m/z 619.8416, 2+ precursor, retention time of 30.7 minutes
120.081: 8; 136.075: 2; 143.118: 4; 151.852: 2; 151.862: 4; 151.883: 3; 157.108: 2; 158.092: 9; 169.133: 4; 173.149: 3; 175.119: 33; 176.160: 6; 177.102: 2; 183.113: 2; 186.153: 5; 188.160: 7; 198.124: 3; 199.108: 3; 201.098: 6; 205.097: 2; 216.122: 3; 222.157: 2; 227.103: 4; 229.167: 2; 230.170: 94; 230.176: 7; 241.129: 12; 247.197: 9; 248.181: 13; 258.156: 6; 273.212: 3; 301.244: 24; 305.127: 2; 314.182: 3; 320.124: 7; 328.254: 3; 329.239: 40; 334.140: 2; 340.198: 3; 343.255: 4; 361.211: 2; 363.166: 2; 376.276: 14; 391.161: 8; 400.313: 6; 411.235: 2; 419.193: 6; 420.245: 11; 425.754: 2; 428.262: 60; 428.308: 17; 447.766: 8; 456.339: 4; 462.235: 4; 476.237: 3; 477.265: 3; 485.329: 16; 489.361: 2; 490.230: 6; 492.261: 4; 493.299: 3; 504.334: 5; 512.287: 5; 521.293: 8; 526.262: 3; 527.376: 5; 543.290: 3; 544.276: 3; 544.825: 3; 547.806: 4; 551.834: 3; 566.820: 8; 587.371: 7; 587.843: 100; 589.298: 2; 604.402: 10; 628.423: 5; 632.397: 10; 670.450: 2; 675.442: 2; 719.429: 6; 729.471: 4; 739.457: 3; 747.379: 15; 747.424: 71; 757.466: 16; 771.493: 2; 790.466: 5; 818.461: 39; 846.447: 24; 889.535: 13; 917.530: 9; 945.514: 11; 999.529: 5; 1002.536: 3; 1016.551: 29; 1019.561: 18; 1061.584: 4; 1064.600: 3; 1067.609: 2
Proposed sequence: (tmt)-VVGFDAVM(ox)R (99%)
Formula: C52[13C]4H92N13[15N]O15S | Monoisotopic mass: 1237.6692 Da | Precursor mass error: -0.4 ppm | Matched intensity: 64% | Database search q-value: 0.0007 | Protein: SEC24 homolog C, COPII coat complex component (Sec24c, A0A0G2K626) | Location: 770-778 | Protein's organism: Rattus norvegicus | Residues whose order the peaks leave open: none
Marked peaks: 120.081 imm(F); 157.108 y(1)-H2O; 158.092 y(1)-NH3; 175.119 y(1); 230.170 whole tag; 258.156 y(2)-CH4SO; 301.244 a(1); 305.127 y(2)-NH3; 320.124 internal GFD; 329.239 b(1); 334.140 internal FDA; 391.161 internal GFDA; 400.313 a(2); 419.193 internal VGFD; 428.262 y(4)-CH4SO; 428.308 b(2); 485.329 b(3); 492.261 y(4); 543.290 y(5)-CH4SO; 587.843 parent-CH4SO 2+; 604.402 a(4); 632.397 b(4); 719.429 a(5); 747.379 y(7)-CH4SO; 747.424 b(5); 790.466 a(6); 818.461 b(6); 846.447 y(8)-CH4SO; 889.535 a(7); 917.530 b(7)

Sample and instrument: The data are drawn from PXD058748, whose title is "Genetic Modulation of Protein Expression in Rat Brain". The sample derives from Rattus norvegicus. Recorded for this sample: material: whole brain. The enzyme used for digestion was trypsin. For these measurements the instrument was Orbitrap Fusion and fragmentation was done by HCD.